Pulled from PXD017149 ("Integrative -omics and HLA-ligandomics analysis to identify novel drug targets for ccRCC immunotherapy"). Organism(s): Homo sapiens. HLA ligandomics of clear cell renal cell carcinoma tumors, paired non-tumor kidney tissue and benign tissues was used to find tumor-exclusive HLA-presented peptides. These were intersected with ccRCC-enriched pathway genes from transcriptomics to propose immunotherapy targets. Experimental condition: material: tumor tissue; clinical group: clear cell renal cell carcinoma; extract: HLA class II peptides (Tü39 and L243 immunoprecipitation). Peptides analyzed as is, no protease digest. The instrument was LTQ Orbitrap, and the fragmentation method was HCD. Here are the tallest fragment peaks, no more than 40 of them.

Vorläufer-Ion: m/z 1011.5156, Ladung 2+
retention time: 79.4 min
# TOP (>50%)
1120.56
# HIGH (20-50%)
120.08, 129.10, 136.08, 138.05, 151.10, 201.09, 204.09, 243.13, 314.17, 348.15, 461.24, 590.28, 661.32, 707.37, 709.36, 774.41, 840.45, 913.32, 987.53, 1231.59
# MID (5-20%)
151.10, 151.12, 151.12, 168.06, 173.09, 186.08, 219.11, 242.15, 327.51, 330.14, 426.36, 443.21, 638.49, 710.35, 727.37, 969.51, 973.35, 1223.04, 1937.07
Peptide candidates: {"AELEFAIQPNTTGKQLFD": "90%"}
Calculated mass: 2021.0106 Da
Measured neutral mass: 2021.017 Da
Order not fixed by the main ion series: A1-E2, P9-T12, G13-D18
Marked peaks: 707.37 -> y6; 1120.56 -> y10; 201.09 -> b2; 314.17 -> b3; 443.21 -> b4; 590.28 -> b5; 661.32 -> b6; 774.41 -> b7; 1231.59 -> y11-NH3; 173.09 -> a2; 330.14 -> EFA-H2O internal; 348.15 -> EFA internal; 461.24 -> LEFA internal; 120.08 -> F immonium